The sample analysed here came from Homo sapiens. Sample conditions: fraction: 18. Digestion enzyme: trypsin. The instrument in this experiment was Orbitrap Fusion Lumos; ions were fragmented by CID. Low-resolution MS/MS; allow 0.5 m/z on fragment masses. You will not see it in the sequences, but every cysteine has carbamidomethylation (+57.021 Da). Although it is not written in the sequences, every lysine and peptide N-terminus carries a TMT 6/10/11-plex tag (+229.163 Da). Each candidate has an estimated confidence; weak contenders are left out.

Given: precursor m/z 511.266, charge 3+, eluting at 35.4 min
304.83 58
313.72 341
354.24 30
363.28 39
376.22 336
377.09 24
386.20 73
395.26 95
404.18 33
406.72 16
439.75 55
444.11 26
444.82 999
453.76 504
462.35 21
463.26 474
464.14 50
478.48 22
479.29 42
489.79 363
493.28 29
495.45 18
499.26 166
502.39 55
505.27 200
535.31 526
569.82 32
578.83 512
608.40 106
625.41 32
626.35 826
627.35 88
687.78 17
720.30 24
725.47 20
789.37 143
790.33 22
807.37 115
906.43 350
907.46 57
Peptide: NECSSVYSK [99%]
Modified residues: only the fixed ones | Elemental formula: C59[13C]8H108N14[15N]2O22S | Calculated monoisotopic mass: 1530.7754 Da | Share of listed intensity explained: 85% | Cleavages seen: 5 of 8 | Residues the ladder does not order: N1-S4
Ions assigned: 444.82: b6-H2O++; 626.35: y3; 535.31: b7++; 578.83: b8++; 453.76: b6++; 463.26: y2; 906.43: b6; 313.72: y3++; 376.22: y1; 505.27: precursor-H2O+++; 789.37: b5-H2O; 807.37: b5; 608.40: y3-H2O; 395.26: b5-H2O++; 627.35: y3 isotope; 907.46: b6 isotope; 464.14: y2 isotope; 363.28: y4++; 404.18: b5++; 569.82: b8-H2O++; 354.24: y4-H2O++; 720.30: b4; 377.09: y1 isotope; 725.47: y4